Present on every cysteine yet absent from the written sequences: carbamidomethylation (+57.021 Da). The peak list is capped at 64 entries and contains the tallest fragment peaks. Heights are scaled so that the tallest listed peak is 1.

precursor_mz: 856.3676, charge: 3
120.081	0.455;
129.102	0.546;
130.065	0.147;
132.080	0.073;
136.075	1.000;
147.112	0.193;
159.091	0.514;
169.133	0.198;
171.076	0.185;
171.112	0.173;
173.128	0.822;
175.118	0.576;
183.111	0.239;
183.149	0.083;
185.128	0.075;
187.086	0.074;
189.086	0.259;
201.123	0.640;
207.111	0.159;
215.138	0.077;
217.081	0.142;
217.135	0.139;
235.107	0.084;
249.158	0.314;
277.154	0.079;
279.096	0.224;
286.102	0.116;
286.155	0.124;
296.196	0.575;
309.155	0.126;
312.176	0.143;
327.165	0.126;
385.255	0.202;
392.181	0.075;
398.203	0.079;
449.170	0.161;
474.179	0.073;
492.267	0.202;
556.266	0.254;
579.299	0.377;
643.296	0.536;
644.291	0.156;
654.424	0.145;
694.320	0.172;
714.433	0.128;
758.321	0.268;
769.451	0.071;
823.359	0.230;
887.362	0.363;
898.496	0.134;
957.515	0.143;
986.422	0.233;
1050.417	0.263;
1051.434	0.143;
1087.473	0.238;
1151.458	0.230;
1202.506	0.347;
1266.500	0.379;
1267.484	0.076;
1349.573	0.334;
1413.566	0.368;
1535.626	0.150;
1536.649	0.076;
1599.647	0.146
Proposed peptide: LSIYDSTSTWFDTYEDSPM(+15.99)HR [99%]
Cleavages seen: 11 of 20 | From protein: DNA (cytosine-5)-methyltransferase 1 (Dnmt1, P13864) | Position in protein: 392-412 | Stretches of unproven order: L1-S2, I3-T9, D12-T13, P18-M19
Peak assignments: 175.118 y1+, 312.176 y2+, 556.266 y4+, 643.296 y5+, 758.321 y6+, 887.362 y7+, 1050.417 y8+, 1266.500 y10+, 1413.566 y11+, 1599.647 y12+, 201.123 b2+, 492.267 y4-CH4SO+, 579.299 y5-CH4SO+, 694.320 y6-CH4SO+, 986.422 y8-CH4SO+, 1087.473 y9-CH4SO+, 1202.506 y10-CH4SO+, 1349.573 y11-CH4SO+, 183.111 b2-H2O+, 296.196 b3-H2O+, 173.128 a2+, 171.076 internal ST-H2O, 189.086 internal ST, 217.081 internal DT, 249.158 internal IY-CO, 277.154 internal IY, 279.096 internal YD, 392.181 internal IYD, 120.081 F immonium, 136.075 Y immonium, 159.091 W immonium

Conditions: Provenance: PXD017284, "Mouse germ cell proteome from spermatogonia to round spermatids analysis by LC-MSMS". The sample originates from Mus musculus. Sample conditions: material: male germ cells; fraction: fraction 2. The proteins underwent trypsin digestion. Note that the data were acquired on Q Exactive HF with HCD fragmentation.